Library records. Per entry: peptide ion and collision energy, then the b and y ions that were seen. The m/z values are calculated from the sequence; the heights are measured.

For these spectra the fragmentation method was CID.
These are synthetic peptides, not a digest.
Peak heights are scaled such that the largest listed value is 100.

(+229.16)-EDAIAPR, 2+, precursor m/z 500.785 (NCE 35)
	{175.119, 18.0%} y1
	{228.650, 3.0%} y4(2+)
	{272.172, 10.0%} y2
	{321.682, 4.0%} y6(2+)
	{343.209, 9.0%} y3
	{359.213, 13.0%} b1
	{456.293, 14.0%} y4
	{474.240, 100.0%} b2
	{527.330, 79.0%} y5
	{545.277, 17.0%} b3
	{642.357, 15.0%} y6
	{658.361, 25.0%} b4
	{729.398, 48.0%} b5
	{826.451, 10.0%} b6

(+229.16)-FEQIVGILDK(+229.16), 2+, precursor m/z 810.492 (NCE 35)
	{376.276, 100.0%} y1
	{377.239, 24.0%} b1
	{491.303, 20.0%} y2
	{506.281, 36.0%} b2
	{604.387, 41.0%} y3
	{634.340, 57.0%} b3
	{717.471, 13.0%} y4
	{747.424, 69.0%} b4
	{774.492, 79.0%} y5
	{846.492, 59.0%} b5
	{873.561, 60.0%} y6
	{903.514, 31.0%} b6
	{986.645, 22.0%} y7
	{1016.598, 36.0%} b7
	{1114.703, 20.0%} y8
	{1129.682, 18.0%} b8
	{1243.746, 19.0%} y9
	{1244.709, 84.0%} b9

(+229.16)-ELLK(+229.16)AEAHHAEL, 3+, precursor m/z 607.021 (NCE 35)
	{359.213, 1.5%} b1
	{469.241, 10.3%} y4
	{471.823, 2.9%} b4(2+)
	{472.297, 2.9%} b2
	{507.342, 4.4%} b5(2+)
	{571.863, 47.1%} b6(2+)
	{585.381, 36.8%} b3
	{675.911, 100.0%} b8(2+)
	{677.337, 17.6%} y6
	{730.925, 1.5%} y11(2+)
	{744.440, 10.3%} b9(2+)
	{779.959, 4.4%} b10(2+)